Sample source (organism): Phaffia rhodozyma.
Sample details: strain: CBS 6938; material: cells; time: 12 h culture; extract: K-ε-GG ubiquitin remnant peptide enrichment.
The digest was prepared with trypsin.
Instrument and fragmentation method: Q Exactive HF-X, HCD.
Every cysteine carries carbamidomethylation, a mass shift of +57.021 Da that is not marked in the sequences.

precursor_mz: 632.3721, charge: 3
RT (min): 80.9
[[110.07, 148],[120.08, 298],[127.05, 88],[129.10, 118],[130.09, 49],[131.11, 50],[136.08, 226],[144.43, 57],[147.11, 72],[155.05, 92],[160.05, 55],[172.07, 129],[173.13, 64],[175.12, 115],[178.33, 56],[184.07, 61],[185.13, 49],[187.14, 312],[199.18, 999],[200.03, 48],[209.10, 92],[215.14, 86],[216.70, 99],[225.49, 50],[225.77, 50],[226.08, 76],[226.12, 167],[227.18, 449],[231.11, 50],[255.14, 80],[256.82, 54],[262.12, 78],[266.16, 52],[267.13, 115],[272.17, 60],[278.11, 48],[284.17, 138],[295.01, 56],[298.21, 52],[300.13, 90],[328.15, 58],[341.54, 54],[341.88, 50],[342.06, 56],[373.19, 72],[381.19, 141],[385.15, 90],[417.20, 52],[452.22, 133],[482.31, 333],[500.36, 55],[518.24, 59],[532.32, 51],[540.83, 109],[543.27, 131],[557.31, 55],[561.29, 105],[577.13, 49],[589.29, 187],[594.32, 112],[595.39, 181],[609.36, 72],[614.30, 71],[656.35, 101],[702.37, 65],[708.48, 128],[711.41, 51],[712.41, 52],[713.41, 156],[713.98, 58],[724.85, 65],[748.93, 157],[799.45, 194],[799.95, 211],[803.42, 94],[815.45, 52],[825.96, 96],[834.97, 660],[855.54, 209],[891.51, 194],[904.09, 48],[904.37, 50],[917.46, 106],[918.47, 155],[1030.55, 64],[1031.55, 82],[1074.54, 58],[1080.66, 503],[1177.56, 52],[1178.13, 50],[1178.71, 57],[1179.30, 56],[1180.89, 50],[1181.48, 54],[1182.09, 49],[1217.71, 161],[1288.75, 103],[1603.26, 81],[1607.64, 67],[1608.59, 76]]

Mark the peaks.
175.12 is y1 | 272.17 is y2 | 482.31 is y4 | 595.39 is y5 | 708.48 is y6 | 855.54 is y7 | 1080.66 is y9 | 540.83 is y9^2+ | 1217.71 is y10 | 609.36 is y10^2+ | 1288.75 is y11 | 713.41 is y12^2+ | 748.93 is y13^2+ | 799.45 is y14^2+ | 834.97 is y15^2+ | 891.51 is y16^2+ | 227.18 is b2 | 298.21 is b3 | 815.45 is b8 | 594.32 is b11^2+ | 255.14 is y2-NH3 | 532.32 is y9-NH3^2+ | 825.96 is y15-H2O^2+ | 199.18 is a2 | 185.13 is internal-LA | 209.10 is internal-AH | 226.12 is internal-PQ | 373.19 is internal-PQF | 381.19 is internal-ATAH | 417.20 is internal-AHAH | 110.07 is H immonium | 120.08 is F immonium | 799.95 is y14^2+ isotope

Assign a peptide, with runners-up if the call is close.
ILATAHAHPQFILPLPR [99%]

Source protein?
Mitochondrial F1-ATPase assembly protein (A0A0F7SWS4), residues 184 to 200.

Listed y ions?
y1, y2, y4, y5, y6, y7, y9, y10, y11, y12, y13, y14, y15 and y16.

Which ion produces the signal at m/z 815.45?
At m/z 815.45 the ion is b8, which denotes the first 8 residues (ILATAHAH), charge 1+.

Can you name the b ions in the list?
b2, b3, b8 and b11.